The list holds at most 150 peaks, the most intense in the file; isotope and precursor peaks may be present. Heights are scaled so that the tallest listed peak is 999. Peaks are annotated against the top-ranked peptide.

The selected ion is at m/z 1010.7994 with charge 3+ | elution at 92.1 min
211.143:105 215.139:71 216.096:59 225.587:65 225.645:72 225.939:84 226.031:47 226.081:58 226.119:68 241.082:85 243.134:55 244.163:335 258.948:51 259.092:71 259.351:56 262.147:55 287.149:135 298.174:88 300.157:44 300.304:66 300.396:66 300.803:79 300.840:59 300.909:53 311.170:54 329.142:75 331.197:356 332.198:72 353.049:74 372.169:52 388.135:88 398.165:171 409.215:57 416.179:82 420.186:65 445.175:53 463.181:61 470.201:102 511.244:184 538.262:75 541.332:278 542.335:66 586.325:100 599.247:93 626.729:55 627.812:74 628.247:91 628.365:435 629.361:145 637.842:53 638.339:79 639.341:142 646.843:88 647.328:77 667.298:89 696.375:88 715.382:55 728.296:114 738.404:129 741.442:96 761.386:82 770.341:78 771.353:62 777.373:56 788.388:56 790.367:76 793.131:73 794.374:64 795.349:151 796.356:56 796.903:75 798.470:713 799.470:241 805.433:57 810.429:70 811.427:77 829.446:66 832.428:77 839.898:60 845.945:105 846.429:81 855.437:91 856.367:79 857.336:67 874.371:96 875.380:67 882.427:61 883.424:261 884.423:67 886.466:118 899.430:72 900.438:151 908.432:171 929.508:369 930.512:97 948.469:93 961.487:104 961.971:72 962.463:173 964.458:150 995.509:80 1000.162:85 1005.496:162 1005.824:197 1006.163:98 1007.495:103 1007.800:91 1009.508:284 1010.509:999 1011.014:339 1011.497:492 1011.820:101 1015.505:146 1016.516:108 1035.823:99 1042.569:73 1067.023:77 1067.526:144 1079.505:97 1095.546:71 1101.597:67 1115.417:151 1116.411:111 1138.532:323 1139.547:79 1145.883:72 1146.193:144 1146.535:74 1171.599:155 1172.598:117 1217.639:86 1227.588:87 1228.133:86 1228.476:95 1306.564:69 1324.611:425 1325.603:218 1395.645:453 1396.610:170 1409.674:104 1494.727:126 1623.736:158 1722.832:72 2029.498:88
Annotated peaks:
244.163 → y(2) +PK
331.197 → y(3) +S
541.332 → y(5) +PI
628.365 → y(6) +S
741.442 → y(7) +I
798.470 → y(8) +G
929.508 → y(9) +M
586.325 → y(11)²⁺ +EL
329.142 → b(3) +AEQ
416.179 → b(4) +S
874.371 → b(8)
398.165 → b(4)-H2O
511.244 → b(5)-H2O
728.296 → b(7)-NH3
856.367 → b(8)-H2O
857.336 → b(8)-NH3
298.174 → internal ISP
388.135 → internal EEE
470.201 → internal EPGW
599.247 → internal PGWEE
332.198 → y(3)+i
542.335 → y(5)+i
799.470 → y(8)+i
875.380 → b(8)+i
930.512 → y(9)+i
Top hit: AEQSISEEPGWEEEEEELMGISPISPK (0.90)
Modified residues: none | Precursor error: +2.1 ppm | Explained intensity: 25% | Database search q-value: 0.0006 | Source protein: BSD domain-containing protein 1 (BSDC1, Q9NW68) | Protein positions: 211-237 | Taxon: Homo sapiens | Precursor neutral mass: 3029.376 Da | Order not fixed by the main ion series: A1-Q3, I5-E8, P9-E16, E17-L18, P23-I24, P26-K27

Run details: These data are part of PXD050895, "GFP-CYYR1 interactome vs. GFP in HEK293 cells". The sample was obtained from Homo sapiens. The sample: strain: HEK293; material: cell lysate; extract: GFP-Trap affinity pull-down. Peptides were generated by digestion with trypsin. Acquired on Q Exactive HF-X with HCD.